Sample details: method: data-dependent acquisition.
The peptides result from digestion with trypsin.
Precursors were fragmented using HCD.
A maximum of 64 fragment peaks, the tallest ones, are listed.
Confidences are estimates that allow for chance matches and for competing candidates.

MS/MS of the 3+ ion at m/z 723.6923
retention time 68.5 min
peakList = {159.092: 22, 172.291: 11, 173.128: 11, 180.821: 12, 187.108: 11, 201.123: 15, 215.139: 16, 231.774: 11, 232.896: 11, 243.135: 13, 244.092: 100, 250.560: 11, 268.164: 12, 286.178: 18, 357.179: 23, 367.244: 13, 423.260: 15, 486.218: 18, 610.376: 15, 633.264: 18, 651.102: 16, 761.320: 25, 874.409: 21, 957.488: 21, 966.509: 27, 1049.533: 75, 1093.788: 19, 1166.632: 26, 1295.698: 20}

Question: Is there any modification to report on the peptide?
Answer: Yes, it is modified: carbamidomethylation on the N-terminus and oxidation on M5.

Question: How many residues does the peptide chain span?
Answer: Residues: 18.

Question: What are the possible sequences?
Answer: {"[+57.0215]-ADLEM[+15.9949]QIESLTEELAYLK": "fairly high"}

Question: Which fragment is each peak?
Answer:
  173.13 int SL-28
  201.12 int SL
  215.14 int LT
  243.14 int LE
  244.09 b2
  357.18 b3
  423.26 y3
  486.22 b4
  633.26 b5
  761.32 b6
  874.41 b7
  966.51 y8
  1166.63 y10
  1295.70 y11

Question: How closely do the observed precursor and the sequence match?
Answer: Error in ppm: -0.4 (calculated m/z 723.6926).

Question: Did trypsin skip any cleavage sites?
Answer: No, none.